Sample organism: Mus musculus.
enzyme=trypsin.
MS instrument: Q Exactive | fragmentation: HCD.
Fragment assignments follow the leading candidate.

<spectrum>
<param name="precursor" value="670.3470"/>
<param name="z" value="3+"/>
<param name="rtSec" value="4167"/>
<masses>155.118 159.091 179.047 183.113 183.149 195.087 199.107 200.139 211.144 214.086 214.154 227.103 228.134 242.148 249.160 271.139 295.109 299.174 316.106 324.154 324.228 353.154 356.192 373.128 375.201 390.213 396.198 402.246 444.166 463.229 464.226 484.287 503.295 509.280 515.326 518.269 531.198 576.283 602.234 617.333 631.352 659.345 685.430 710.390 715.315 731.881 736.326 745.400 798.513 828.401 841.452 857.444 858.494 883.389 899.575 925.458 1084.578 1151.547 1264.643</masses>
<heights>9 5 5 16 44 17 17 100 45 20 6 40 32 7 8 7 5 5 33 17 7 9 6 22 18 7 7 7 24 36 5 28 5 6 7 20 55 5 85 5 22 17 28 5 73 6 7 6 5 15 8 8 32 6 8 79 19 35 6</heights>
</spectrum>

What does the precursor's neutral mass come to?
By the relation M = (m/z − 1.00728) × 3, M is 2008.019 Da.

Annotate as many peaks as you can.
179.05	y1
316.11	y2
373.13	y3
444.17	y4
531.20	y5
602.23	y6
715.32	y7
828.40	y8
925.46	y9
463.23	y9²⁺
1151.55	y11
576.28	y11²⁺
1264.64	y12
228.13	b2
375.20	b3
617.33	b4
745.40	b5
858.49	b6
1084.58	b8
841.45	b6-NH3
200.14	a2
183.15	LP-CO internal
195.09	GH internal
199.11	PE-CO internal
211.14	LP internal
214.15	QL-CO internal
227.10	PE internal
242.15	QL internal
324.15	PEP internal
324.23	PLL internal
353.15	SAGH internal
390.21	FK(gg) internal
484.29	K(gg)QL internal
503.30	LFK(gg) internal
518.27	FK(gg)Q internal
631.35	LFK(gg)Q internal

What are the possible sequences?
NLFK(gg)QLPEPLLASAGHC(cam) [0.99]

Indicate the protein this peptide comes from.
CCAAT/enhancer-binding protein beta (Cebpb, P28033), residues 280 to 296.

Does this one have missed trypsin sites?
No missed cleavages.

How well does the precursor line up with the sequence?
Taking 670.3473 as the calculated m/z, the error equals -0.4 ppm.

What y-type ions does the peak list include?
y1, y2, y3, y4, y5, y6, y7, y8, y9, y11 and y12.